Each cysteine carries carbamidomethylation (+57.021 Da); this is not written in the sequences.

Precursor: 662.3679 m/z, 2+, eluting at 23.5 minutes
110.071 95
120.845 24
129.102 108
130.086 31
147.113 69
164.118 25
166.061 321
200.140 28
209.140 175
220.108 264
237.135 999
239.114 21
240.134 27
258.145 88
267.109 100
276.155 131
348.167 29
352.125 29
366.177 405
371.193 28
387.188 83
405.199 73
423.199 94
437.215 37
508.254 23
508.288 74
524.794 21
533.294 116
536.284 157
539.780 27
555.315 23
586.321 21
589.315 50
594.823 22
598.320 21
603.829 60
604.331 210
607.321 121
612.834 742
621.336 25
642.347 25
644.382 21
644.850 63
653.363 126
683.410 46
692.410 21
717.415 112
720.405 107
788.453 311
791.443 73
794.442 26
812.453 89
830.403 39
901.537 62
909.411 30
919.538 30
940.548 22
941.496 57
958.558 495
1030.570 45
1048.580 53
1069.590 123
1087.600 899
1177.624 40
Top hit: VHEGIAIAKEEK, almost certain, 99%
Modified residues: none; Formula: C58H98N16O19; Precursor error: +1.4 ppm; Cleavages seen: 11 of 11; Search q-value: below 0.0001; Taxon: Sulfurospirillum multivorans; Observed mass: 1322.721 Da
Ion assignments:
110.071 95 Imm-H
120.845 24 ?
129.102 108 y1-H2O
130.086 31 y1-NH3
147.113 69 y1
164.118 25 ?
166.061 321 ?
200.140 28 internal AK
209.140 175 a2
220.108 264 ?
237.135 999 b2
239.114 21 internal HE-CO
240.134 27 ?
258.145 88 y2-H2O
267.109 100 internal HE
276.155 131 y2
348.167 29 b3-H2O
352.125 29 ?
366.177 405 b3
371.193 28 internal EGIA
387.188 83 y3-H2O
405.199 73 y3
423.199 94 b4
437.215 37 internal HEGI
508.254 23 ?
508.288 74 a5
524.794 21 b10++
533.294 116 y4
536.284 157 b5
539.780 27 ?
555.315 23 ?
586.321 21 y5-H2O
589.315 50 b11++
594.823 22 ?
598.320 21 ?
603.829 60 y11-H2O++
604.331 210 y5
607.321 121 b6
612.834 742 y11++
621.336 25 ?
642.347 25 ?
644.382 21 ?
644.850 63 ?
653.363 126 precursor-H2O++
683.410 46 ?
692.410 21 a7
717.415 112 y6
720.405 107 b7
788.453 311 y7
791.443 73 b8
794.442 26 ?
812.453 89 ?
830.403 39 ?
901.537 62 y8
909.411 30 ?
919.538 30 b9
940.548 22 y9-H2O
941.496 57 ?
958.558 495 y9
1030.570 45 b10-H2O
1048.580 53 b10
1069.590 123 y10-H2O
1087.600 899 y10
1177.624 40 b11

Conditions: Species in the dataset: Sulfurospirillum multivorans and Sulfurospirillum cavolei NBRC 109482. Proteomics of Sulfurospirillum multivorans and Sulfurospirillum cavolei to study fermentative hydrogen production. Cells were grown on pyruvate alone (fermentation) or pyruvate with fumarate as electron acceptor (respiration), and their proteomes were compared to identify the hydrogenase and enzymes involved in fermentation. Experimental condition: material: cells; extract: crude extract, short SDS gel cleanup. The proteins underwent trypsin digestion. Fragmentation: HCD; instrument: Orbitrap Fusion.